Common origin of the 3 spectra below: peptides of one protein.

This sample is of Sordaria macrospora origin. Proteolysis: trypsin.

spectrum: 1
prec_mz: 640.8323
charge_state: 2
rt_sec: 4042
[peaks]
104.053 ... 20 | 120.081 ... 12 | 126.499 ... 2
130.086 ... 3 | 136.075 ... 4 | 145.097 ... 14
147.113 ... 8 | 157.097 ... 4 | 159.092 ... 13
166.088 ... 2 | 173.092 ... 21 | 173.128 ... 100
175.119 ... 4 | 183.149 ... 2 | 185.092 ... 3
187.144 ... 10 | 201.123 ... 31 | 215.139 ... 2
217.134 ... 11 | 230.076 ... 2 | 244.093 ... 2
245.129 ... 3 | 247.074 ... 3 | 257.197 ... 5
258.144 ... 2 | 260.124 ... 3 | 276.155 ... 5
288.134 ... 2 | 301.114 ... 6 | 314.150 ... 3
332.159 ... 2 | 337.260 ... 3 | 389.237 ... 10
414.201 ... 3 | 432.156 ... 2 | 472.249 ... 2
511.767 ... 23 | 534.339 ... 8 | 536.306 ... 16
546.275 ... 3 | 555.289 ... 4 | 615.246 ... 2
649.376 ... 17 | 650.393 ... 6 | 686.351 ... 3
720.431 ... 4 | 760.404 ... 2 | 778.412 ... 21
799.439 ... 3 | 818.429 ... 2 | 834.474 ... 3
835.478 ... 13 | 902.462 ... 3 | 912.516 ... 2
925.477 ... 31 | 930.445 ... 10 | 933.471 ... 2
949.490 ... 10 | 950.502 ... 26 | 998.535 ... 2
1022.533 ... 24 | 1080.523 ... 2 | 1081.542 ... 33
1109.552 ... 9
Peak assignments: 147.113 = y1, 276.155 = y2, 389.237 = y3, 536.306 = y4, 720.431 = y6, 834.474 = y7, 949.490 = y8, 1080.523 = y9, 201.123 = b2, 332.159 = b3, 130.086 = y1-NH3, 258.144 = y2-H2O, 314.150 = b3-H2O, 615.246 = b6-NH3, 173.128 = a2, 301.114 = int. DNA, 432.156 = int. MDNA, 104.053 = imm. M, 120.081 = imm. F
ID: SLMDNALFLEK
Reliability: 99%

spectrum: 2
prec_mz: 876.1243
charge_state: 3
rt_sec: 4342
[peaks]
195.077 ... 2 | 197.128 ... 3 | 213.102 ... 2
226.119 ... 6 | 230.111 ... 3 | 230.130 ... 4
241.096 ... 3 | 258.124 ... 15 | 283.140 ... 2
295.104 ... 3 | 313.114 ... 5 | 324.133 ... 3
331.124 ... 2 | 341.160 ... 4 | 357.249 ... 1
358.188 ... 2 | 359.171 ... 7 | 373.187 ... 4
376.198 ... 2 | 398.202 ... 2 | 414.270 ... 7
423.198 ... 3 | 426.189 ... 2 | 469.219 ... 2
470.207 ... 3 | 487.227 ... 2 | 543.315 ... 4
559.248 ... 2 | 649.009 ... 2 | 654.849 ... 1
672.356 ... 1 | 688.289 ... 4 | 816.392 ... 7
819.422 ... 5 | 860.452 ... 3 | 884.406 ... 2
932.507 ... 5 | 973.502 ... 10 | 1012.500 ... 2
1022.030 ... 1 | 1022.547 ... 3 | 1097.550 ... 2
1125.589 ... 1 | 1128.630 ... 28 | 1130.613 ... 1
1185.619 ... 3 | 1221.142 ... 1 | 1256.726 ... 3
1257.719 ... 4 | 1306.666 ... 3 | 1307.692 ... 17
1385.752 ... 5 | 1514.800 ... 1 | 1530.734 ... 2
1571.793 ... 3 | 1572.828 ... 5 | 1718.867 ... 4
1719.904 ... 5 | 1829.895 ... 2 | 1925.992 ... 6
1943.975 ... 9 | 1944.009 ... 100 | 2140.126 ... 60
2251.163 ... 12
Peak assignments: 357.249 = y3, 414.270 = y4, 543.315 = y5, 672.356 = y6, 819.422 = y7, 932.507 = y8, 1128.630 = y10, 1256.726 = y11, 1514.800 = y13, 1944.009 = y17, 2140.126 = y19, 258.124 = b2, 359.171 = b3, 487.227 = b4, 1925.992 = y17-H2O, 2251.163 = y20-NH3, 1125.589 = y20-H2O^2+, 341.160 = b3-H2O, 469.219 = b4-H2O, 470.207 = b4-NH3, 230.130 = a2, 197.128 = int. PV, 226.119 = int. QP, 230.111 = int. TQ, 373.187 = int. PQF, 398.202 = int. ATQP, 559.248 = int. PQFGE, 688.289 = int. PQFGEE, 1257.719 = y11 isotope
ID: WATQPVPQFGEEKPVIFEEGPLK
Reliability: 99%

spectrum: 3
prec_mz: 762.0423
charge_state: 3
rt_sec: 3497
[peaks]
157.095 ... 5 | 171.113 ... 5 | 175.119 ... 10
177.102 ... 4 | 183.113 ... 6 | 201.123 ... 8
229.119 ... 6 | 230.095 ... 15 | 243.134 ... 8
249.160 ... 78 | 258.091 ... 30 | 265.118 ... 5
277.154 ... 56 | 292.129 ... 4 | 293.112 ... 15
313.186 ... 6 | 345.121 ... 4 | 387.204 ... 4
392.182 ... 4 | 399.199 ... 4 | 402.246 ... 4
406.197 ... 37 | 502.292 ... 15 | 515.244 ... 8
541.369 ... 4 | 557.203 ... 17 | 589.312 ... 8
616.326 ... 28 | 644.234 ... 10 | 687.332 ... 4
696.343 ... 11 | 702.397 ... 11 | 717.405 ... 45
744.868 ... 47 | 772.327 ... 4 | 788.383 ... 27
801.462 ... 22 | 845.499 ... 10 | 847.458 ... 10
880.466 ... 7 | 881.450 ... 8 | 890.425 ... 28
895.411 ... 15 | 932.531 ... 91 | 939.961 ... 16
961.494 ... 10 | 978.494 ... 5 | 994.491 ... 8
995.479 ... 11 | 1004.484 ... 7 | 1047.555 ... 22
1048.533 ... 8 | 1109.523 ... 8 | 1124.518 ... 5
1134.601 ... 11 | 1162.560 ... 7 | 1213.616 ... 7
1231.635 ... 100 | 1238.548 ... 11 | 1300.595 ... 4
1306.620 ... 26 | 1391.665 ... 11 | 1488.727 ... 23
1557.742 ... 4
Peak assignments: 175.119 = y1, 402.246 = y3, 717.405 = y6, 845.499 = y7, 932.531 = y8, 1047.555 = y9, 1134.601 = y10, 1231.635 = y11, 616.326 = y11^2+, 1391.665 = y12, 696.343 = y12^2+, 1488.727 = y13, 744.868 = y13^2+, 788.383 = y14^2+, 890.425 = y16^2+, 939.961 = y17^2+, 1004.484 = y18^2+, 277.154 = b2, 406.197 = b3, 687.332 = y12-H2O^2+, 1557.742 = y14-H2O, 995.479 = y18-H2O^2+, 249.160 = a2, 201.123 = int. EV-CO, 229.119 = int. EV, 230.095 = int. PC(cam)-CO, 258.091 = int. PC(cam), 265.118 = int. YE-CO, 292.129 = int. GFS, 293.112 = int. YE, 313.186 = int. SKP, 345.121 = int. SPC(cam), 392.182 = int. YEV, 515.244 = int. PSN(deam)SK, 557.203 = int. PC(cam)PSN(deam), 644.234 = int. PC(cam)PSN(deam)S
ID: LYEVGFSPC(cam)PSN(deam)SKPAFQVR
Reliability: 99%

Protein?
Glycylpeptide N-tetradecanoyltransferase (SMACR_07452, A0A8S8ZCQ8).

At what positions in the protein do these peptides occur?
WATQPVPQFGEEKPVIFEEGPLK (162-184), LYEVGFSPCPSNSKPAFQVR (351-370), SLMDNALFLEK (516-526).

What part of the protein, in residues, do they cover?
A total of 54 of 571 residues (9%).